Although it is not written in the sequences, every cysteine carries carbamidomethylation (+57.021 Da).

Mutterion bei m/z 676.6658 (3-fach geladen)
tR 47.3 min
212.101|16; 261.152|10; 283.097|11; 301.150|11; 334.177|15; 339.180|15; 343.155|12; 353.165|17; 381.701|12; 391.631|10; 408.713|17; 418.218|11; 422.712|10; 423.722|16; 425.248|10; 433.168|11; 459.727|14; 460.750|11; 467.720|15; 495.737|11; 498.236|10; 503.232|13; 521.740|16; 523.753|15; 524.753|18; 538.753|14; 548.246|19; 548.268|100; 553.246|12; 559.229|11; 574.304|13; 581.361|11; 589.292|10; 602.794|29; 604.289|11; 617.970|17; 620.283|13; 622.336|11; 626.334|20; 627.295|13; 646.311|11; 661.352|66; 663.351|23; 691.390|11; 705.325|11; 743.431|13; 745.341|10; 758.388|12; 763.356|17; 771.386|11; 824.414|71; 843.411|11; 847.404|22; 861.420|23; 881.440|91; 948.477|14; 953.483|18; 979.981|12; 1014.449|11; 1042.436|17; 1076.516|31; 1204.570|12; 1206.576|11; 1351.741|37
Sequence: ASFDQRGVSGAAGYIADNTK (fairly high)
Error: +2.3 ppm
Intensity explained: 44%
Bonds covered: 8 of 19
From protein: Susd and RagB outer membrane lipoprotein (SAMN05444388_10227, A0A1M5IBB6)
Neutral mass: 2026.976 Da
Marked peaks: {"int. GVSG": 301.150, "int. GYI": 334.177, "b6^2": 353.165, "b10^2": 503.232, "b11^2": 538.753, "y5": 548.268, "b13^2": 602.794, "y6": 661.352, "b6": 705.325, "b7-NH3": 745.341, "y7": 824.414, "b8-H2O": 843.411, "b8": 861.420, "y8": 881.440, "b11": 1076.516, "b13": 1204.570}

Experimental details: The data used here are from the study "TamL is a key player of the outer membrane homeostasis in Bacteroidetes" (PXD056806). Sample species: Flavobacterium johnsoniae. Conditions of this sample: medium: CYE medium. Digestion enzyme: trypsin. Run on timsTOF Pro.